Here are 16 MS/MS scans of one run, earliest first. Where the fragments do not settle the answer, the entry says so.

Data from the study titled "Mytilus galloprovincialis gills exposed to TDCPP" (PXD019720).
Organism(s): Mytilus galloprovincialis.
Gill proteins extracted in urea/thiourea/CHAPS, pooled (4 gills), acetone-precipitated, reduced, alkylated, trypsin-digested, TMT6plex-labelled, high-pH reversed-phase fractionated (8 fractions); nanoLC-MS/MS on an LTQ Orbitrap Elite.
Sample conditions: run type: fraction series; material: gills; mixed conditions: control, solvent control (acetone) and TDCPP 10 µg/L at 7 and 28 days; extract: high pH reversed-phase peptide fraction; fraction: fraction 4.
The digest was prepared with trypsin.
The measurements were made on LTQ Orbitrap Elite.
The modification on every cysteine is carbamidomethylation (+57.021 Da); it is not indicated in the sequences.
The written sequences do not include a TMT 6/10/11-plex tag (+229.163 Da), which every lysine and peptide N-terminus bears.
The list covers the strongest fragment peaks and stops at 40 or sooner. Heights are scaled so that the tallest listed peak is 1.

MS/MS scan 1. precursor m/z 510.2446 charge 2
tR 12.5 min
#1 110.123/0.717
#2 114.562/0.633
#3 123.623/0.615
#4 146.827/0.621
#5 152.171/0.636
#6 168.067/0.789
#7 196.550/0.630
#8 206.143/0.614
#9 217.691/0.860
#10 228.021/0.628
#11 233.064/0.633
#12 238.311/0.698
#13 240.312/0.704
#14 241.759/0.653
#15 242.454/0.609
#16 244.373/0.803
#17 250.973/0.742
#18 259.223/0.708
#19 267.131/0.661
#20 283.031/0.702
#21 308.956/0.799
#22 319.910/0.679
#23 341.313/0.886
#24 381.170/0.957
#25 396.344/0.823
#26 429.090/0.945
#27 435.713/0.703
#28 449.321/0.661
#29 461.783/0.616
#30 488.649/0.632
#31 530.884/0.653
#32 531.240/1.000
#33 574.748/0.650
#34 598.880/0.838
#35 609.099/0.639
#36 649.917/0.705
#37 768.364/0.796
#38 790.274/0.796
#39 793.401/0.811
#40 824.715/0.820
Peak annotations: no ion series assigned
Call: unassigned

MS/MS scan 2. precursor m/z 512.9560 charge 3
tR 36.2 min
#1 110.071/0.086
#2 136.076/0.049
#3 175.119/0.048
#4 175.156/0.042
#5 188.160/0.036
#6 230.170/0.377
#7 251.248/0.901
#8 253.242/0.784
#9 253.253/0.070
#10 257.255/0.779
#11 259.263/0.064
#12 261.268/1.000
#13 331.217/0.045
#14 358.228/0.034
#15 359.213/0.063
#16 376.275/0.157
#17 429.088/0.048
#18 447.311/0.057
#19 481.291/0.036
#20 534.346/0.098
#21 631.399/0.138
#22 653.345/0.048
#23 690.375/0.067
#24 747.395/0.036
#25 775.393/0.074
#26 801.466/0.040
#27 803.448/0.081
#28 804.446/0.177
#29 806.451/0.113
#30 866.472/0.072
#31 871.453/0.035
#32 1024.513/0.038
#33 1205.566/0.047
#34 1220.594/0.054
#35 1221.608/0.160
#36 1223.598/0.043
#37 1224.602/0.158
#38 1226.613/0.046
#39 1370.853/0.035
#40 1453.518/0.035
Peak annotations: Y immonium at 136.076 | tag ion at 230.170 | a1 at 331.217 | b1 at 359.213 | y1 at 376.275 | y2 at 447.311 | y3 at 534.346 | y4 at 631.399 | b4-NH3 at 775.393
Call: EYNRNPSAK (0.90)
Molecular formula: C61[13C]8H111N17[15N]2O20
Mass error: -0.0 ppm

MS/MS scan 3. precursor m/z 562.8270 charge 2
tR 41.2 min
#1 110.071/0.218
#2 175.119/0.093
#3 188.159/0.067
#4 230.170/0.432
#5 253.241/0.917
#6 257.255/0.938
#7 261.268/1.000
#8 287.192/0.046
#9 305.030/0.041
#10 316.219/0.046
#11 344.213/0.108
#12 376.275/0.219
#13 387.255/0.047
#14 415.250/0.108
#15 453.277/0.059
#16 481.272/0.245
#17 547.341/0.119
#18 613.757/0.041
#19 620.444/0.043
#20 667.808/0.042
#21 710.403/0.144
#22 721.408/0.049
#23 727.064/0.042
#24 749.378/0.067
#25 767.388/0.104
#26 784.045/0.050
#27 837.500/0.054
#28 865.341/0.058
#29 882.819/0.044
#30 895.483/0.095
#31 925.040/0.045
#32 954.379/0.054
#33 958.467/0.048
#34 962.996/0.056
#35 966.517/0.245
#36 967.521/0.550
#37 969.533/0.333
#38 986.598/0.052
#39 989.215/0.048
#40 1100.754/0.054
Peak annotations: no ion series assigned
Call: unassigned

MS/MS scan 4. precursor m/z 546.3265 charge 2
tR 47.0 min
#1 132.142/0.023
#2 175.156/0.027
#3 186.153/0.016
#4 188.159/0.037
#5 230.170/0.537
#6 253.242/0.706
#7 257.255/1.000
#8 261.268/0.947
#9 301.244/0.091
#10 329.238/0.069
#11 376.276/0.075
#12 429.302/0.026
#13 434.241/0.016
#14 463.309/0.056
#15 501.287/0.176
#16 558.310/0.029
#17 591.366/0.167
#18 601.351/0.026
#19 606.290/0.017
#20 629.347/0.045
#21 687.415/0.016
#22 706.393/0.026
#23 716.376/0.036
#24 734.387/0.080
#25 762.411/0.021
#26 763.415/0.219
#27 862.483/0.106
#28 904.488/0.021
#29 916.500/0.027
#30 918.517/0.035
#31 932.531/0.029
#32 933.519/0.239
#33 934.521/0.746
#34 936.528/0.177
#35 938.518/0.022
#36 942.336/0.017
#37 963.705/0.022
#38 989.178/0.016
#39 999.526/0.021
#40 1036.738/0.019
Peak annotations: tag ion at 230.170 | a1 at 301.244 | b1 at 329.238 | y1 at 376.276 | y2 at 463.309 | b3 at 501.287 | b4 at 558.310 | y4 at 591.366 | a5 at 601.351 | b5 at 629.347 | y5 at 706.393 | b6 at 716.376 | y6 at 763.415
Call: VGDGASK (0.90)
Molecular formula: C41[13C]8H84N10[15N]2O15
Mass error: -0.3 ppm

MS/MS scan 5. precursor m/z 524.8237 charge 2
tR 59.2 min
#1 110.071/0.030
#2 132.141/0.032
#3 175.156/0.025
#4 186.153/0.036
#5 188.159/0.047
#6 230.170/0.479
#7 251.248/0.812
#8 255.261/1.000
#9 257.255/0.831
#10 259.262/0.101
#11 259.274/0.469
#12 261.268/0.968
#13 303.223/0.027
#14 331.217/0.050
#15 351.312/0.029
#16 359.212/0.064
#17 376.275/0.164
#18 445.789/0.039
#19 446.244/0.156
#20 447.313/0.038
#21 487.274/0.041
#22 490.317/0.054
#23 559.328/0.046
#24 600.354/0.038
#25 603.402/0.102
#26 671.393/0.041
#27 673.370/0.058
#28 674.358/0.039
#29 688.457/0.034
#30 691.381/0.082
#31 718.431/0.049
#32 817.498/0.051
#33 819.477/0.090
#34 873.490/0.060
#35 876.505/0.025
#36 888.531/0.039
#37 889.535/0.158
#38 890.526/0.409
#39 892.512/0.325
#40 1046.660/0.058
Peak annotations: no ion series assigned
Call: no confident match

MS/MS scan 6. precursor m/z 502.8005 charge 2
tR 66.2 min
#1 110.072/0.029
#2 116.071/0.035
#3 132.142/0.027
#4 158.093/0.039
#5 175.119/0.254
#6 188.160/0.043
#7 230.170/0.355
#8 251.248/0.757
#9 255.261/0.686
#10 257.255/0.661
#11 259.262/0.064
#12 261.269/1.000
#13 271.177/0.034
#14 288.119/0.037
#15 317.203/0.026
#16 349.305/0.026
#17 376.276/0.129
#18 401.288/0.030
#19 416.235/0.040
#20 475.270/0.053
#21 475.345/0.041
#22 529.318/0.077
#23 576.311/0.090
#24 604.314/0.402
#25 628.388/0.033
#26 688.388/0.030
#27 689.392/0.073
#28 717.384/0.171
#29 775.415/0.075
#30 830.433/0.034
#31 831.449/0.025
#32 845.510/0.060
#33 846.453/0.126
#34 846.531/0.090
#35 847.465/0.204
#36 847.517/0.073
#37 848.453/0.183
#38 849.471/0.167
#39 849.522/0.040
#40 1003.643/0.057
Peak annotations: y1-NH3 at 158.093 | y1 at 175.119 | tag ion at 230.170 | y2-NH3 at 271.177 | b1 at 317.203 | y3 at 401.288 | b3 at 475.270 | b4 at 604.314 | y6 at 688.388
Call: STGELLR (0.60); else other (0.40)

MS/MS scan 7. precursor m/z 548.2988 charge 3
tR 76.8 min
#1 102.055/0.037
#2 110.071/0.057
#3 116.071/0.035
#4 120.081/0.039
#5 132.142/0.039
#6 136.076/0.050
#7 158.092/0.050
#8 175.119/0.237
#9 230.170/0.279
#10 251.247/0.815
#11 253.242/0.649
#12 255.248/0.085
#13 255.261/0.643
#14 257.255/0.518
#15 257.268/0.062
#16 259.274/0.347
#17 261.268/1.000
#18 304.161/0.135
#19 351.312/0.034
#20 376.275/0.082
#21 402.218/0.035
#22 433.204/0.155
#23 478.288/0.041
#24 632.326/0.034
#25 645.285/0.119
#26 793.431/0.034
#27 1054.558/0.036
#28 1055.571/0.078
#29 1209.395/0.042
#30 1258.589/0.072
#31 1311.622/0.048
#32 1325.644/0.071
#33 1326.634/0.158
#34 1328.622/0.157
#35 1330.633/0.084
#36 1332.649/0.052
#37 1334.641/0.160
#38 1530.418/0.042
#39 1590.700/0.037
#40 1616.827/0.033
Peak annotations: E immonium at 102.055 | F immonium at 120.081 | Y immonium at 136.076 | y1-NH3 at 158.092 | y1 at 175.119 | tag ion at 230.170 | y2 at 304.161 | y3 at 433.204 | b2 at 478.288 | y5 at 645.285
Call: TFKYPDEER (0.85); else other (0.15)
Molecular formula: C69[13C]8H117N15[15N]2O22
Mass error: -1.4 ppm

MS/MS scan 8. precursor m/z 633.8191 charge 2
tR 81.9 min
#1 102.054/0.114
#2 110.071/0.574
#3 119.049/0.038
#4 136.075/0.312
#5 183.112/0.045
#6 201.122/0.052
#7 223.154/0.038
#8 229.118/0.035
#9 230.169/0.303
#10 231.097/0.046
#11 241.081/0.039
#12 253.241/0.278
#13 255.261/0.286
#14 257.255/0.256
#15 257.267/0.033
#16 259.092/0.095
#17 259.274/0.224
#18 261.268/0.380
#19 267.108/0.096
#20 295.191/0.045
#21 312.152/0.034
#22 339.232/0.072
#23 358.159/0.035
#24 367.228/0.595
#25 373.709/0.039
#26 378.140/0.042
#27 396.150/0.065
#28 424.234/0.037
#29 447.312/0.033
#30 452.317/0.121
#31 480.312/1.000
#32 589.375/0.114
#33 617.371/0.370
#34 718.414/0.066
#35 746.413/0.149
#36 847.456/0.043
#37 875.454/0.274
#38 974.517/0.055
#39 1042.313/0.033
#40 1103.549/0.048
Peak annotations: no ion series assigned
Call: unidentified

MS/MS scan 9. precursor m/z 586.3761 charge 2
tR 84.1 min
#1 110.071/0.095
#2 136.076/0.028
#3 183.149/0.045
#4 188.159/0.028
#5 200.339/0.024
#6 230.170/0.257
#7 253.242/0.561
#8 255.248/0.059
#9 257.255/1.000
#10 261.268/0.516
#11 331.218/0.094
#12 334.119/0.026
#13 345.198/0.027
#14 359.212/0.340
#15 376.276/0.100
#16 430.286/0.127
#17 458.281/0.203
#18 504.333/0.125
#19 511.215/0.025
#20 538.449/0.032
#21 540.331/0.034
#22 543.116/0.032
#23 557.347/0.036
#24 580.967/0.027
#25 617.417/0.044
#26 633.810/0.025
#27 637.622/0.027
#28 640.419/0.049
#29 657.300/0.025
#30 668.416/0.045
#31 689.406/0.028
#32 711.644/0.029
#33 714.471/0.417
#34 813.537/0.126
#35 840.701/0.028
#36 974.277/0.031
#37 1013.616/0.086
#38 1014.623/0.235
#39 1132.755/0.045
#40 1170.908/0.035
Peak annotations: no ion series assigned
Call: none found

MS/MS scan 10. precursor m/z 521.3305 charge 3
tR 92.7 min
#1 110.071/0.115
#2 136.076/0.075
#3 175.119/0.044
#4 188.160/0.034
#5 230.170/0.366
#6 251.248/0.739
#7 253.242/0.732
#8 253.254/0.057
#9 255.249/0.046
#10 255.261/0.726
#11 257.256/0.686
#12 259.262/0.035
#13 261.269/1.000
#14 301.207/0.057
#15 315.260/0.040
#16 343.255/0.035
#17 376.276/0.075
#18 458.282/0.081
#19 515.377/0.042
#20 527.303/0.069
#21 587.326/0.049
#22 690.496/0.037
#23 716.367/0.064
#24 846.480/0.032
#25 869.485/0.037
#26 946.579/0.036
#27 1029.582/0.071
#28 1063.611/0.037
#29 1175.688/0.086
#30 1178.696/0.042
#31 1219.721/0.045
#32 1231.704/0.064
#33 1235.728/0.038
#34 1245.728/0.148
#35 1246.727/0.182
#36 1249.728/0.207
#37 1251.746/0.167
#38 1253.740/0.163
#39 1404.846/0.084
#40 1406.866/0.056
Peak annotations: tag ion at 230.170 | a1 at 315.260 | b1 at 343.255 | y1 at 376.276 | b2 at 458.282 | b3 at 587.326 | b4 at 716.367 | y6 at 1219.721
Call: IDEELKK (0.65); else other (0.35)

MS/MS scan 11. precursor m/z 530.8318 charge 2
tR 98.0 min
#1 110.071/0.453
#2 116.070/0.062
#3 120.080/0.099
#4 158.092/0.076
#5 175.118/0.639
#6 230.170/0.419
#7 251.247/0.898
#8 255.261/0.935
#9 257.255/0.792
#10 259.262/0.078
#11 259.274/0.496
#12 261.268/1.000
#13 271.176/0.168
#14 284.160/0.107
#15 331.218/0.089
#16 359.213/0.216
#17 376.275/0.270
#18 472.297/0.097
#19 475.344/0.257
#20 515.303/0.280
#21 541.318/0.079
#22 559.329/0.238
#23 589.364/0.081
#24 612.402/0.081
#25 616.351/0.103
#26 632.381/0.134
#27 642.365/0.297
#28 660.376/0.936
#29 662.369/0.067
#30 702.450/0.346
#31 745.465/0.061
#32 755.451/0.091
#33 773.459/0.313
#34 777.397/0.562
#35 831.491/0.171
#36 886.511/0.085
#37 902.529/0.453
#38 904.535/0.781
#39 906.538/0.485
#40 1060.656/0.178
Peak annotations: y1-NH3 at 158.092 | y1 at 175.118 | tag ion at 230.170 | y2-NH3 at 271.176 | a1 at 331.218 | b1 at 359.213 | b2 at 472.297 | b3-H2O at 541.318 | b3 at 559.329 | y5 at 589.364 | a4 at 632.381 | b4-H2O at 642.365 | b4 at 660.376 | y6 at 702.450 | a5 at 745.465 | b5-H2O at 755.451 | b5 at 773.459 | p at 1060.656
Call: EISTLLR (0.70); else EISTIIR (0.25)
These differ only by I and L, which have the same mass.
Probably mixed in: IGDFDAQHVK, 3+, precursor 529.97. Ions: y1 at 376.275 | y2 at 475.344 | b3 at 515.303 | y3 at 612.402 | b4 at 662.369 | b5 at 777.397

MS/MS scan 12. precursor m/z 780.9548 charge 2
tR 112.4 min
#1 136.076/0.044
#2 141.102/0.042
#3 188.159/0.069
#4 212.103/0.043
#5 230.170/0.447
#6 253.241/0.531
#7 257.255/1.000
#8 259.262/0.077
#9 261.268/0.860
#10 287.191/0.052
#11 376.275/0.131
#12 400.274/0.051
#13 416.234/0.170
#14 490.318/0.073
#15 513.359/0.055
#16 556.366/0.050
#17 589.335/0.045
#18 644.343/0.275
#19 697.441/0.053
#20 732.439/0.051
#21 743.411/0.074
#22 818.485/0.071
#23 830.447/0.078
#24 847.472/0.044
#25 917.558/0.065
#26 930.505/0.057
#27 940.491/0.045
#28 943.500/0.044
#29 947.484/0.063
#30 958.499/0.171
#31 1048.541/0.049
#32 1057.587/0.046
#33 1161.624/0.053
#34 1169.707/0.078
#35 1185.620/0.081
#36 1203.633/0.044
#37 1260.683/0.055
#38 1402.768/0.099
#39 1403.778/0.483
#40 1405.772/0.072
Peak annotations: tag ion at 230.170 | b1 at 287.191 | y1 at 376.275 | b2 at 400.274 | b3 at 513.359 | y4 at 732.439 | y5-NH3 at 830.447 | y5 at 847.472 | b7 at 943.500 | y7 at 1048.541 | y8 at 1161.624 | b9 at 1185.620
Call: GILSNDNLEK (0.90)
Molecular formula: C62[13C]8H119N15[15N]2O22
Mass error: +1.7 ppm

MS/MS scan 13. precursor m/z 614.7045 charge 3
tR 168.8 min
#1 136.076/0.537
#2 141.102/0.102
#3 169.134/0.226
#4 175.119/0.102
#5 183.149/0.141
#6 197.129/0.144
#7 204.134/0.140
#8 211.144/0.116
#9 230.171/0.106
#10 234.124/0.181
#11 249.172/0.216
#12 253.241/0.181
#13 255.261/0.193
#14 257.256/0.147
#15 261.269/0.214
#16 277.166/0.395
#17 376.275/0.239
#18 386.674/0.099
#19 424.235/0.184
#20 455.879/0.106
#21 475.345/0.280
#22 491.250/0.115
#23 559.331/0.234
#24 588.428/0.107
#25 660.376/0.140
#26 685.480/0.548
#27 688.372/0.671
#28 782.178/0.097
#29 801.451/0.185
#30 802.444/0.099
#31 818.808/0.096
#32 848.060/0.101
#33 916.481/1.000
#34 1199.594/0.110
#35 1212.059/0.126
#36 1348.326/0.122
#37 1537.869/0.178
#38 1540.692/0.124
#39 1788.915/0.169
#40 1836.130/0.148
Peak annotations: tag ion at 230.171 | y1 at 376.275 | y2 at 475.345 | b3 at 559.331 | y3 at 588.428 | a4 at 660.376 | y4 at 685.480 | b4 at 688.372 | b5 at 801.451 | b6 at 916.481
Call: TIDEIDLQPLVK (0.99)
Molecular formula: C78[13C]8H146N16[15N]2O25
Mass error: +0.1 ppm

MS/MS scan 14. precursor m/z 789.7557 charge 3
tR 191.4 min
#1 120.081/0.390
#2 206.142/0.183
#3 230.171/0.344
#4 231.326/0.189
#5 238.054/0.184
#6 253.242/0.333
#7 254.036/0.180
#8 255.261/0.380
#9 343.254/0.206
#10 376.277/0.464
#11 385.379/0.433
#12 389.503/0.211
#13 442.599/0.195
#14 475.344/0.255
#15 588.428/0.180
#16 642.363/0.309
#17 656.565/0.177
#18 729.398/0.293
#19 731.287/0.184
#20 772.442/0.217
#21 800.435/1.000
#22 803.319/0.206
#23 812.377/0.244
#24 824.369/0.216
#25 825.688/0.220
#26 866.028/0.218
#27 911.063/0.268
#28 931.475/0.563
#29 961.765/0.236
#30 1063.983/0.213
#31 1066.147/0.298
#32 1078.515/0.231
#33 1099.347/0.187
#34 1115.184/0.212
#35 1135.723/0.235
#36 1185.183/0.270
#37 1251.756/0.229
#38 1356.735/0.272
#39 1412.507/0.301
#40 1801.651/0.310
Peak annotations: F immonium at 120.081 | tag ion at 230.171 | b1 at 343.254 | y1 at 376.277 | y2 at 475.344 | y3 at 588.428 | b4 at 642.363 | b5 at 729.398 | a6 at 772.442 | b6 at 800.435 | b7 at 931.475
Call: LPSDSAMFSAADEDLLVK (0.90)
Molecular formula: C99[13C]8H173N21[15N]2O34S
Mass error: +0.3 ppm

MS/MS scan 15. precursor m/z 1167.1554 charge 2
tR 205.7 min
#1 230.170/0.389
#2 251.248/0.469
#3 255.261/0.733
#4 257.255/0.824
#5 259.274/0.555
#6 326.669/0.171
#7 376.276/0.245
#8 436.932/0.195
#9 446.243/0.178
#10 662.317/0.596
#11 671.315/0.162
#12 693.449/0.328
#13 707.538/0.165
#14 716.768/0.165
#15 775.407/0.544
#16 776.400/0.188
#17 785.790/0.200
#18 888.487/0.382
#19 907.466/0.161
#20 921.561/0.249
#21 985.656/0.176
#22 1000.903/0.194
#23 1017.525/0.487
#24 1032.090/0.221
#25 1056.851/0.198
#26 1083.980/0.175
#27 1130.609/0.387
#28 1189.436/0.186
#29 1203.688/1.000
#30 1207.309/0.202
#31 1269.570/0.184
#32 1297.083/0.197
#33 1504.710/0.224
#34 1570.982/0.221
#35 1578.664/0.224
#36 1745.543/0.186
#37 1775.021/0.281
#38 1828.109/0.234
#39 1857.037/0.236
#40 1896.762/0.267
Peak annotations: tag ion at 230.170 | y1 at 376.276 | b2 at 446.243 | b4 at 662.317 | y4 at 693.449 | b5 at 775.407 | b6 at 888.487 | y6 at 921.561 | b7 at 1017.525 | b8 at 1130.609 | y9 at 1203.688
Call: SESELLELPGQIDFGLK (0.98)
Molecular formula: C100[13C]8H175N21[15N]2O33
Mass error: +1.3 ppm

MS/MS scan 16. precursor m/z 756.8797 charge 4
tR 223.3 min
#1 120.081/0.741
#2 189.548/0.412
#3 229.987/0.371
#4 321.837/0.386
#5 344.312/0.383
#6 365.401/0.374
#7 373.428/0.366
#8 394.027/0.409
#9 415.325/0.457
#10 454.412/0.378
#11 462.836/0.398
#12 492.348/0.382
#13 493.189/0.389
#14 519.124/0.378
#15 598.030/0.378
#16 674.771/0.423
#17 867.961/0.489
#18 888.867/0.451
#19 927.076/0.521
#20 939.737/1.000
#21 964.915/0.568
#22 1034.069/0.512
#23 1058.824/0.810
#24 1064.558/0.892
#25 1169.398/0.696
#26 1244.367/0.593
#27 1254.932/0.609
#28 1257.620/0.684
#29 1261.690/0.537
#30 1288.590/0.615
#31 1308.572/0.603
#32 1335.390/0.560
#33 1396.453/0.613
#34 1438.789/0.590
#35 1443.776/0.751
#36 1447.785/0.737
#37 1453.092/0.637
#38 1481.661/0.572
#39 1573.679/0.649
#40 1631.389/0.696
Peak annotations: no ion series assigned
Call: no reliable match